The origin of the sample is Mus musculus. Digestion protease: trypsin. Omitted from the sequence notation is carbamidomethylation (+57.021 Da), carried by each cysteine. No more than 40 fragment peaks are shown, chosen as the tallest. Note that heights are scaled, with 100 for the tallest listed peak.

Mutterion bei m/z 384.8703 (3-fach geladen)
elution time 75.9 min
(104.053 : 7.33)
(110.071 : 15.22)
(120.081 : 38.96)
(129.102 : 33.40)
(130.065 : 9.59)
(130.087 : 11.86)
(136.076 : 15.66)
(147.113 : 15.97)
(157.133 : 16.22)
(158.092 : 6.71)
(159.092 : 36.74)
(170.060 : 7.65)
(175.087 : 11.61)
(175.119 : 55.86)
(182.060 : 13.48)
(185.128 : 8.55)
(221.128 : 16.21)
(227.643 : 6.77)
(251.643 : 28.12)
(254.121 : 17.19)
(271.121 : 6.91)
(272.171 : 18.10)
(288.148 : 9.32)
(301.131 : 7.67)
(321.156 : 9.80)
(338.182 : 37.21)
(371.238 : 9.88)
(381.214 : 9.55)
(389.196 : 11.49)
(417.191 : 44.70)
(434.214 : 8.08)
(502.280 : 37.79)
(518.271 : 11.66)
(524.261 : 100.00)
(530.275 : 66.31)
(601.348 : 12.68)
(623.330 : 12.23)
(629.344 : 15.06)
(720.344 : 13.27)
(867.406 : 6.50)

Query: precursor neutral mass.
1151.589 Da, found by subtracting 1.00728 from the m/z and multiplying the difference by 3.

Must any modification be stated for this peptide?
No modification to report.

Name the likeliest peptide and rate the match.
MREIVWYR, 0.99

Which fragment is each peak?
175.119 (y1 +R); 338.182 (y2 +Y); 524.261 (y3 +W); 623.330 (y4 +V); 288.148 (b2 +MR); 417.191 (b3 +E); 530.275 (b4 +I); 629.344 (b5 +V); 158.092 (y1-NH3); 321.156 (y2-NH3); 254.121 (y3-NH3^2); 502.280 (y7-H2O^2); 271.121 (b2-NH3); 389.196 (a3); 601.348 (a5); 104.053 (immonium M); 136.076 (immonium Y); 159.092 (immonium W)

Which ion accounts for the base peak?
The ion observed at m/z 524.261 is y3. It represents the last 3 residues (WYR), charge 1+.

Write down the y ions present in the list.
y1, y2, y3 and y4.

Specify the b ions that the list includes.
b2, b3, b4 and b5.